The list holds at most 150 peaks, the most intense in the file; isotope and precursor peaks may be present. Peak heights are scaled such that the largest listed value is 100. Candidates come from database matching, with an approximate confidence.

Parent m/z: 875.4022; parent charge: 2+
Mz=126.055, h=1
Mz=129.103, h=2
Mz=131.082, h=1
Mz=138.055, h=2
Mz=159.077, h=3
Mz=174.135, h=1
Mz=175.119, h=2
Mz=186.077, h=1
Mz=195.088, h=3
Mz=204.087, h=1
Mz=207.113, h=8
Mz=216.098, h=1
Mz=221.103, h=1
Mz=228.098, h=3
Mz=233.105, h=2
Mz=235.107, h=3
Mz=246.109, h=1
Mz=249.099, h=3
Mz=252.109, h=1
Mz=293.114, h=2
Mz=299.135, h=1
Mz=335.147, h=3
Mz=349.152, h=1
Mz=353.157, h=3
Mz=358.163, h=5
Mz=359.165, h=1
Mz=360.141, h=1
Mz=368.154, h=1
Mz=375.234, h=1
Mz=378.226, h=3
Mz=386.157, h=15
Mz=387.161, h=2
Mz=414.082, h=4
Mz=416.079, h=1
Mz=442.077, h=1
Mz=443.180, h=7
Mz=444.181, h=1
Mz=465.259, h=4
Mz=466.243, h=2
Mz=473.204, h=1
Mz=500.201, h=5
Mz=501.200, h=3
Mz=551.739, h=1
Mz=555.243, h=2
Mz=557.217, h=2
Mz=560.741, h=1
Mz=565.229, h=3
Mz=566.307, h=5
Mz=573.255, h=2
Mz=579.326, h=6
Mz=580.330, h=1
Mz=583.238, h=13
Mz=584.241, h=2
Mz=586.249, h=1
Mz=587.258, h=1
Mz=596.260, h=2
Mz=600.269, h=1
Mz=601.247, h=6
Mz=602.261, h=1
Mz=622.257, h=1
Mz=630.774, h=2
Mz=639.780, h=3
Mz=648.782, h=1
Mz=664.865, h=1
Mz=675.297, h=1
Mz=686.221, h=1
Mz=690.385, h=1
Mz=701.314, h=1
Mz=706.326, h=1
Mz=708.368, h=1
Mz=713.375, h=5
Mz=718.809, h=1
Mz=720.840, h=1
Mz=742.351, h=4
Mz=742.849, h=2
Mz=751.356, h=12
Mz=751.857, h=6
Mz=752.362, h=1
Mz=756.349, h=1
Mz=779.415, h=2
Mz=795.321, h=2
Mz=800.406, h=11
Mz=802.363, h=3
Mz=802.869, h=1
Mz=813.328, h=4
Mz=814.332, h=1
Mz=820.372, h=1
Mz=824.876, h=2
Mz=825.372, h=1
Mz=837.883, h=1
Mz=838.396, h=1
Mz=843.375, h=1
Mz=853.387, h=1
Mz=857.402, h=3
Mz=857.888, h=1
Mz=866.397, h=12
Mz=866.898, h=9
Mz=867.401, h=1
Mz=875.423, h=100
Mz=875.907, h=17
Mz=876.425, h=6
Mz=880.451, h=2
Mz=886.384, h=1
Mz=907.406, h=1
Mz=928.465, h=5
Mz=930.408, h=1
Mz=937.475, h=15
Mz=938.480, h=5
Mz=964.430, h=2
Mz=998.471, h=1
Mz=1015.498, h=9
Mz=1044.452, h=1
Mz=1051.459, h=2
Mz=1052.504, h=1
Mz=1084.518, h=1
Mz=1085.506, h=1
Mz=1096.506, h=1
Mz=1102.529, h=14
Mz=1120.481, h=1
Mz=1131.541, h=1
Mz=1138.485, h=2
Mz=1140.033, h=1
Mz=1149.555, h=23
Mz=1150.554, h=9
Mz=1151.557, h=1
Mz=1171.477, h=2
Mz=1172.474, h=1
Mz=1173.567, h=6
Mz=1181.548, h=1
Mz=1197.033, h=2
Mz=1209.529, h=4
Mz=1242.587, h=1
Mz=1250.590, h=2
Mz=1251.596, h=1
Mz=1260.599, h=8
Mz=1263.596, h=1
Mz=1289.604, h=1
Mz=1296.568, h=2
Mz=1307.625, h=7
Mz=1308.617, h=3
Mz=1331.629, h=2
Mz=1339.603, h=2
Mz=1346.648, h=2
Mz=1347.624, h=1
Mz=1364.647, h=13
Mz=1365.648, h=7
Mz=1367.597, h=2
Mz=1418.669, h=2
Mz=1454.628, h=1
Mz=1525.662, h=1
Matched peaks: 131.082 int GT-CO, 159.077 int GT, 195.088 int HG, 207.113 int SF-CO, 216.098 int GGT, 221.103 a2, 235.107 int SF, 249.099 b2, 252.109 int HGG, 353.157 int HGGT, 358.163 a3, 359.165 a3 isotope, 386.157 b3, 387.161 b3 isotope, 443.180 b4, 444.181 b4 isotope, 466.243 y4, 500.201 b5, 501.200 b5 isotope, 573.255 a6, 579.326 y5, 580.330 y5 isotope, 583.238 b6-H2O, 584.241 b6-H2O isotope, 601.247 b6, 708.368 y6, 720.840 b14++, 742.351 y15-H2O++, 742.849 y15-H2O++ isotope, 751.356 y15++, 751.857 y15++ isotope, 752.362 y15++ 2nd isotope, 795.321 b8-H2O, 813.328 b8, 814.332 b8 isotope, 837.883 b16++, 866.397 precursor-H2O++, 866.898 precursor-H2O++ isotope, 867.401 precursor-H2O++ 2nd isotope, 880.451 y8, 937.475 y9, 938.480 y9 isotope, 1052.504 y10, 1131.541 y11-H2O, 1149.555 y11, 1150.554 y11 isotope, 1151.557 y11 2nd isotope, 1171.477 b12, 1172.474 b12 isotope, 1289.604 y13-H2O, 1307.625 y13, 1347.624 y14-NH3, 1364.647 y14, 1365.648 y14 isotope
What it could be:
* [Gln->pyro-Glu]-QHHGGTPDGTAEIRSFG - high, 99%
Formula: C74H108N24O26; Calculated monoisotopic mass: 1748.7867 Da; Precursor mass error: +1.8 ppm; Matched intensity: 43%; Bonds covered: 13 of 16; Source protein: Pupal cuticle protein Edg-78E (HERILL_LOCUS13155, A0A7R8V147); Position in protein: 17-33

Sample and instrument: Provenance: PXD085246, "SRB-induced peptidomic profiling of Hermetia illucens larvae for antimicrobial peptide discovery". Taxon: Hermetia illucens. Prep note: protease digestion skipped. MS/MS on Q Exactive HF-X, fragmentation by HCD.